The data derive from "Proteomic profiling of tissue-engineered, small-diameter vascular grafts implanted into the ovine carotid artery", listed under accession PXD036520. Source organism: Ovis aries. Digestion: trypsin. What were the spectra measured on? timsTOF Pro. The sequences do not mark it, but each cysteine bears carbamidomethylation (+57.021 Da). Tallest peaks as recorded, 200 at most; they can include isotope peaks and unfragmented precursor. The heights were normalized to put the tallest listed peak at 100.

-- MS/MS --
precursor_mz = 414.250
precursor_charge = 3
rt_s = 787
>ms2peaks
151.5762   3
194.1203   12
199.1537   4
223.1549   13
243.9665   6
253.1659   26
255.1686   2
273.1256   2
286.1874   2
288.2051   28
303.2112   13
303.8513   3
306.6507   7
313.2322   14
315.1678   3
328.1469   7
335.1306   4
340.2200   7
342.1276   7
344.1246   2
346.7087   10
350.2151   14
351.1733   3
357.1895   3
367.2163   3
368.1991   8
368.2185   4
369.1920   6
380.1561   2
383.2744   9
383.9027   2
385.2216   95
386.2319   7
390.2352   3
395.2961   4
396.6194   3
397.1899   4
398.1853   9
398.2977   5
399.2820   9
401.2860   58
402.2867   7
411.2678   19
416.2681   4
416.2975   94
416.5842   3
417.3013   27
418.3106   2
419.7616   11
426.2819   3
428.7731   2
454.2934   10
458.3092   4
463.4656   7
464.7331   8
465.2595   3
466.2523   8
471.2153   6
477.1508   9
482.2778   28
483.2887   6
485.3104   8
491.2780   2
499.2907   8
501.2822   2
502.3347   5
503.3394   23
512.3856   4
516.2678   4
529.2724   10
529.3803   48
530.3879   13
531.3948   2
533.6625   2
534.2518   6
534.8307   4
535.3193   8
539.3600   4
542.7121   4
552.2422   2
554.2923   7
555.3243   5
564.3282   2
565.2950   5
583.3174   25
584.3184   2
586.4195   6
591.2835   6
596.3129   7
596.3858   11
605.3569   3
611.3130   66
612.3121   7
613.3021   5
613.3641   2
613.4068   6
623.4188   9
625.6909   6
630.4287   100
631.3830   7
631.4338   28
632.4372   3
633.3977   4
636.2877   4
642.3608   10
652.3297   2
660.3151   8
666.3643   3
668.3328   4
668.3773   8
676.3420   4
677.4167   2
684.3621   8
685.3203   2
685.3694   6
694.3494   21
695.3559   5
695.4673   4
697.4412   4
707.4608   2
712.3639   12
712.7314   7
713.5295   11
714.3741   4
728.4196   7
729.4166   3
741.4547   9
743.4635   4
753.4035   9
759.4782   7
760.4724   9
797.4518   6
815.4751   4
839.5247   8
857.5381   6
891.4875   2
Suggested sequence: LRDPETLIRK, 0.99
Molecular formula: C54H97N17O16; Bonds covered: 7 of 9; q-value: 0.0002; Neutral mass: 1239.728 Da; Order not shown by the fragments: R2-D3, R9-K10
Peak annotations:
253.1659 b(2)-NH3
286.1874 y(2)-NH3
303.2112 y(2)
342.1276 internal-DPE
368.1991 b(3)-NH3
383.2744 internal-LIR
385.2216 b(3)
416.2975 y(3)
417.3013 y(3) M+1
419.7616 y(7)-H2O^2
428.7731 y(7)^2
482.2778 b(4)
529.3803 y(4)
530.3879 y(4) M+1
531.3948 y(4) M+2
555.3243 y(9)-H2O^2
564.3282 y(9)^2
583.3174 a(5)
584.3184 a(5) M+1
611.3130 b(5)
612.3121 b(5) M+1
613.4068 y(5)-NH3
630.4287 y(5)
631.4338 y(5) M+1
632.4372 y(5) M+2
684.3621 a(6)
685.3694 a(6) M+1
694.3494 b(6)-H2O
695.3559 b(6)-H2O M+1
712.3639 b(6)
741.4547 y(6)-H2O
759.4782 y(6)